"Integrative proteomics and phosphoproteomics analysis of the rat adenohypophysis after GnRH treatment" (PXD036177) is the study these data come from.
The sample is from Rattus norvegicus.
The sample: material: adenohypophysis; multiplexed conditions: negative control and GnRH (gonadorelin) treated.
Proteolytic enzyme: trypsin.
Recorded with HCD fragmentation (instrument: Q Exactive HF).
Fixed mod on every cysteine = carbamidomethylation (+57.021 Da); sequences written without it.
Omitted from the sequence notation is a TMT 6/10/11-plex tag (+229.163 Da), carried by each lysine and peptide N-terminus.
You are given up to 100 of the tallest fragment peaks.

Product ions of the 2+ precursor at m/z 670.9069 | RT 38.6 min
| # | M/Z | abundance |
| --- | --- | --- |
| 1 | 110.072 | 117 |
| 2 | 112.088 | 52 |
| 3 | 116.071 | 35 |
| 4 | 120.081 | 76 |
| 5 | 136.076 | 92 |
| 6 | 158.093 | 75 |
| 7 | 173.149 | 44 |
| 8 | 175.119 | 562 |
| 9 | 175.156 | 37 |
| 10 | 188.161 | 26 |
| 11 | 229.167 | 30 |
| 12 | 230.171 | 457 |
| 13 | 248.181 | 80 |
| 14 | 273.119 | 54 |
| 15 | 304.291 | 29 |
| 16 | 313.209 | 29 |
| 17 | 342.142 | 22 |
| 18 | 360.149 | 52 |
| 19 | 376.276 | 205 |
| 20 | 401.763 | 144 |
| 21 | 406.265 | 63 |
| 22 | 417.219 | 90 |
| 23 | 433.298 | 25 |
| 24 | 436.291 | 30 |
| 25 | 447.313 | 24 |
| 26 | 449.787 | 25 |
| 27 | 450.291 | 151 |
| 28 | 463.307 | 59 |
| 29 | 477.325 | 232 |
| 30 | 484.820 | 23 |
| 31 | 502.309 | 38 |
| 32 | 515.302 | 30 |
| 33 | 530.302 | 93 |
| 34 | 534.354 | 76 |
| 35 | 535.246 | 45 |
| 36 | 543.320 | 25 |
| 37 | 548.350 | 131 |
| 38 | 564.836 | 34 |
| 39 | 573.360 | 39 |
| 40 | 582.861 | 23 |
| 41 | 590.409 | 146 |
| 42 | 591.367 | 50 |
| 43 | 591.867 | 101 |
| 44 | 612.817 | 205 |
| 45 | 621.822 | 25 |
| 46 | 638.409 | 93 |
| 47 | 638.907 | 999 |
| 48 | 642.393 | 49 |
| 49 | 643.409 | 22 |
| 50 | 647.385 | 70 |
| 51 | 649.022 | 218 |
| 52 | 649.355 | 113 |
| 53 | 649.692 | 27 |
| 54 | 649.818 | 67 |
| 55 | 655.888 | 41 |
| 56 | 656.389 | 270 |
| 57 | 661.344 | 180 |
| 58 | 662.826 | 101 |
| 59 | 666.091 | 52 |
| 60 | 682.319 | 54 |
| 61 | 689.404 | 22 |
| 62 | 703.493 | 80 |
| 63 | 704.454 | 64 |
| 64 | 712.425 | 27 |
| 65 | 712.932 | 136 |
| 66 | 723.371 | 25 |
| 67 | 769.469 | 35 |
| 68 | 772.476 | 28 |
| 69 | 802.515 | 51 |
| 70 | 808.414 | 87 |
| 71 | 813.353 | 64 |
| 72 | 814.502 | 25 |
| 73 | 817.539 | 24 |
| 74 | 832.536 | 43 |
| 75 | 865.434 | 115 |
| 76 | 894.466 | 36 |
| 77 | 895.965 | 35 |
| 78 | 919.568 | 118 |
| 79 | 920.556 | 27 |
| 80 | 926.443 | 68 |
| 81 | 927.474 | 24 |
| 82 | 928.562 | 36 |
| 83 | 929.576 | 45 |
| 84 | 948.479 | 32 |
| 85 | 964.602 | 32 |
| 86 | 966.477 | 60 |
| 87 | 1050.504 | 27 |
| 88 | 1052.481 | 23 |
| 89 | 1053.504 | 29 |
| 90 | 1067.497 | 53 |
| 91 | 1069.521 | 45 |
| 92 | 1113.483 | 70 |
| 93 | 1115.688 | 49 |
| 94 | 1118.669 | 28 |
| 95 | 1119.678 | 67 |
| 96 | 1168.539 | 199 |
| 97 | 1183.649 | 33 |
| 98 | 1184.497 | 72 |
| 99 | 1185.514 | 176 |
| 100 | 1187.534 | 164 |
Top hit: M[Oxidation]FILQSK (prob. 90%)
Theoretical neutral mass: 1339.7939 Da
Mass error: +4.0 ppm
Share of listed intensity explained: 23%
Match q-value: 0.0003
Precursor neutral mass: 1339.799 Da
Order taken from the database: none
Labelled peaks: y1 = 376.276 | y2 = 463.307 | y3 = 591.367 | y4 = 704.454 | y5 = 817.539 | y6 = 964.602 | y3-H2O = 573.360 | b5-CH4SO = 814.502 | precursor-CH4SO++ = 638.907 | immonium F = 120.081 | whole tag = 230.171